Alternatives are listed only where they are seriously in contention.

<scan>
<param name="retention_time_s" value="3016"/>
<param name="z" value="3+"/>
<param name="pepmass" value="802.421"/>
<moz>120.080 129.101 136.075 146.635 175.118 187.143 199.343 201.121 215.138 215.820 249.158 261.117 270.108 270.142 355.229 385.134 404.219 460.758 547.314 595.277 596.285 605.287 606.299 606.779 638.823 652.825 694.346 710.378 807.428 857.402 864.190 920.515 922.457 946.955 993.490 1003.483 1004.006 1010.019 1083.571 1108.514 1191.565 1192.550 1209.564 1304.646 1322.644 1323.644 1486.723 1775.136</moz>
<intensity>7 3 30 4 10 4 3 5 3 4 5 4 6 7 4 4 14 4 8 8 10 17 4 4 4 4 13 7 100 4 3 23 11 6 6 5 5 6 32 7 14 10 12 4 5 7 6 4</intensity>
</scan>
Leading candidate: SHQLEVLDADTLYLPYATSLR (0.90)
Mods: none; Chemical formula: C108H169N27O35; Calculated mass: 2404.2274 Da; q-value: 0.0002; Order taken from the database: S1-E5, L14-P15, A17-L20
Assigned peaks: [(175.118, "y1"), (547.314, "y5"), (710.378, "y6"), (920.515, "y8"), (460.758, "y8^2"), (1083.571, "y9"), (595.277, "b5"), (694.346, "b6"), (807.428, "b7"), (404.219, "b7^2"), (922.457, "b8"), (993.490, "b9"), (1108.514, "b10"), (1209.564, "b11"), (605.287, "b11^2"), (1322.644, "b12"), (1191.565, "b11-H2O"), (1192.550, "b11-NH3"), (596.285, "b11-H2O^2"), (1304.646, "b12-H2O"), (652.825, "b12-H2O^2"), (187.143, "internal TL-CO"), (201.121, "internal SL"), (215.138, "internal TL"), (136.075, "imm. Y"), (1323.644, "b12 iso1")]

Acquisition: The digestion used trypsin. The instrument was Orbitrap Exploris 480, and the fragmentation method was HCD.